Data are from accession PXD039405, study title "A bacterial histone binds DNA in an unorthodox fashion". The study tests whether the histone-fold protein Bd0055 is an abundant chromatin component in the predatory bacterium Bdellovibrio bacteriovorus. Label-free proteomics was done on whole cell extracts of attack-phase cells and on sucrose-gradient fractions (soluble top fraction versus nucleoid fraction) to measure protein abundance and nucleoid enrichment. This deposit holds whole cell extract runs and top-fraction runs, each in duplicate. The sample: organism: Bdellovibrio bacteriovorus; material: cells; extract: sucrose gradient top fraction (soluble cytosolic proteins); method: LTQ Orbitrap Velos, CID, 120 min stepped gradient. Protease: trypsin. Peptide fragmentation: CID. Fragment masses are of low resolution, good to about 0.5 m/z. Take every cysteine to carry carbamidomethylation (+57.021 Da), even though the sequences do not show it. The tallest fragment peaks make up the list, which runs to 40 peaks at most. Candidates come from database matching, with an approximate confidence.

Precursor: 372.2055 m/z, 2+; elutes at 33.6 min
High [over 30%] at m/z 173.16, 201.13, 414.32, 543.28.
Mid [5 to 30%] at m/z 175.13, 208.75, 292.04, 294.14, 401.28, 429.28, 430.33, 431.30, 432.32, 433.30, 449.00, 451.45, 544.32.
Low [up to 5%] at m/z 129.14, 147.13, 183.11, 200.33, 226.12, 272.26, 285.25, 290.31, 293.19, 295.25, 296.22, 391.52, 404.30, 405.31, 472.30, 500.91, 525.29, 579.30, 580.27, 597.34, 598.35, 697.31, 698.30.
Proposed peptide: SLEAAPR 0.95
Mods: none
Calculated monoisotopic mass: 742.3974 Da
Precursor mass error: -1.2 ppm
Bond coverage: 5 of 6
Protein: tRNA 2-selenouridine synthase (selU, Q6MK43)
Explained peaks:
- a2, 173.16
- y1, 175.13
- b2-H2O, 183.11
- b2, 201.13
- b4, 401.28
- y4, 414.32
- b5, 472.30
- y5-H2O, 525.29
- y5, 543.28
- y5 isotope, 544.32